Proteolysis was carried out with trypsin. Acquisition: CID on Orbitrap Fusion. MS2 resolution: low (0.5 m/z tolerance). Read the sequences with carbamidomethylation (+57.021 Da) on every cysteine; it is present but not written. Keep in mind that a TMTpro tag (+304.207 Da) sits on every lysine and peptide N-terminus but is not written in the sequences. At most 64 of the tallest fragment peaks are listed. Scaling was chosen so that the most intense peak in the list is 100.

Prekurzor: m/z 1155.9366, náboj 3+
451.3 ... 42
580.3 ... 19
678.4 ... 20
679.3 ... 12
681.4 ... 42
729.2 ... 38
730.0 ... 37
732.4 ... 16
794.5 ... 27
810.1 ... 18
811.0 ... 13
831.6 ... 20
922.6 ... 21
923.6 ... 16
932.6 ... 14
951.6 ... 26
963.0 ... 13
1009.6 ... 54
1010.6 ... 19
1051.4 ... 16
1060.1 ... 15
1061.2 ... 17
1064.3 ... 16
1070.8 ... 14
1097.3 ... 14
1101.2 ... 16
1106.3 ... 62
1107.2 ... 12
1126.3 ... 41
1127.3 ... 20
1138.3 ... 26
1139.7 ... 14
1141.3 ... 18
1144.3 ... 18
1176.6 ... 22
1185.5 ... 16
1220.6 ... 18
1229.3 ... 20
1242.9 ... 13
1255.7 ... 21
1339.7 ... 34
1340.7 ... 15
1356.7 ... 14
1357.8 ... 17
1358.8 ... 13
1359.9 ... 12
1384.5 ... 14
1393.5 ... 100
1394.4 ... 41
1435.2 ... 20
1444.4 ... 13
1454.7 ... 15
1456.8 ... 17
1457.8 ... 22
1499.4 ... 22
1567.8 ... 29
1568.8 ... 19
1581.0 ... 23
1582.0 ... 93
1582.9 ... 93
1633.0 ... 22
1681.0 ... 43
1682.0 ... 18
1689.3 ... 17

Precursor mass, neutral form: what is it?
Subtract 1.00728 from the m/z and multiply the result by 3: 3464.788 Da.

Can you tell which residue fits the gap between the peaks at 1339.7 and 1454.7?
Here the gap is 115.0, a match for aspartate (D) with its residue mass of 115.0.

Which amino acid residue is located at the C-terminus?
K = lysine.

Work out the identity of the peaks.
y1 (451.3) | y2 (580.3) | y3 (681.4) | b4 (732.4) | y4 (794.5) | b5 (831.6) | y5 (922.6) | y5+i (923.6) | b6 (932.6) | y6 (1009.6) | y6+i (1010.6) | y17²⁺ (1064.3) | b17²⁺ (1070.8) | b18²⁺ (1106.3) | y7-NH3 (1139.7) | b8 (1176.6) | b20²⁺ (1229.3) | y8 (1255.7) | b9 (1339.7) | b9+i (1340.7) | b23²⁺ (1393.5) | b10 (1454.7) | b25-H2O²⁺ (1499.4) | b11 (1567.8) | b11+i (1568.8) | b12 (1681.0) | b12+i (1682.0)

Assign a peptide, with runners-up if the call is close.
TVLNVTDEYDLLDDGGDAVFSQLTEK (99%)

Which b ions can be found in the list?
b4, b5, b6, b8, b9, b10, b11, b12, b17, b18, b20 and b23.

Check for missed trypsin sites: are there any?
Zero missed sites.

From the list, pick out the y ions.
y1, y2, y3, y4, y5, y6, y8 and y17.

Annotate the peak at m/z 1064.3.
The peak at m/z 1064.3 is assigned to y17²⁺, which represents the last 17 residues (DLLDDGGDAVFSQLTEK), charge 2+.